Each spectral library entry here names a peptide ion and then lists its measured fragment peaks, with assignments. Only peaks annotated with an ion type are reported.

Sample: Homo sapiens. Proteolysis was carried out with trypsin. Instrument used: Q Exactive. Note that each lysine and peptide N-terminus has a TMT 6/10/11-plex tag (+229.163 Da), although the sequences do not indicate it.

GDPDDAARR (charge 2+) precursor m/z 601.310
    (158.09 4) <y1-NH3>
    (175.12 74) <y1>
    (230.17 13) <tag ion>
    (237.15 1) <y4²⁺>
    (287.19 2) <b1>
    (391.70 4) <y7-H2O²⁺>
    (400.71 13) <y7²⁺>
    (402.22 100) <b2>
    (473.30 16) <y4>
    (514.25 14) <b8²⁺>
    (571.29 43) <y5-NH3>
    (588.32 17) <y5>
    (592.30 63) <precursor-H2O²⁺>
    (614.30 22) <b4>
    (626.29 14) <PDDAAR internal>
    (729.33 27) <b5>
    (782.39 20) <y7-H2O>
    (800.40 28) <y7>
    (1027.50 16) <b8>
Est. probability: 98%